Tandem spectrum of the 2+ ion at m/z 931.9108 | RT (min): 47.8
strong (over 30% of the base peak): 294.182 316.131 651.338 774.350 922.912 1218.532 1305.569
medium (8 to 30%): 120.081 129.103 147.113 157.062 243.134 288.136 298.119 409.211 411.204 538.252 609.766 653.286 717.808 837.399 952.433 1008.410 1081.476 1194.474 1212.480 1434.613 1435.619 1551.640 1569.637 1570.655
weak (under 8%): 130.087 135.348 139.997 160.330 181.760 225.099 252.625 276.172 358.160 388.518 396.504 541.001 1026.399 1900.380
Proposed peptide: EWLESHQ[+0.9840]DADIEDFK
P(correct): 0.99
Mods: deamidation on Q7
Theoretical neutral mass: 1861.8006 Da
Precursor error: +3.4 ppm
Precursor neutral mass: 1861.807 Da
Residues the ladder does not order: E1-W2, A9-D10
Ion assignments: 147.113 y1 +K, 294.182 y2 +F, 409.211 y3 +D, 538.252 y4 +E, 651.338 y5 +I, 837.399 y7 +AD, 952.433 y8 +D, 1081.476 y9 +Q[+0.9840], 1218.532 y10 +H, 609.766 y10^2+, 1305.569 y11 +S, 653.286 y11^2+, 1434.613 y12 +E, 717.808 y12^2+, 774.350 y13^2+ +L, 316.131 b2 +EW, 1212.480 b10, 1569.637 b13 +IED, 129.103 y1-H2O, 130.087 y1-NH3, 276.172 y2-H2O, 298.119 b2-H2O, 411.204 b3-H2O, 1008.410 b8-H2O, 1194.474 b10-H2O, 1551.640 b13-H2O, 288.136 a2, 922.912 prec-H2O^2+, 225.099 int. SH, 243.134 int. LE, 358.160 int. DIE, 120.081 imm(F)

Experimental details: The material is from Homo sapiens. Spectra were acquired by HCD fragmentation.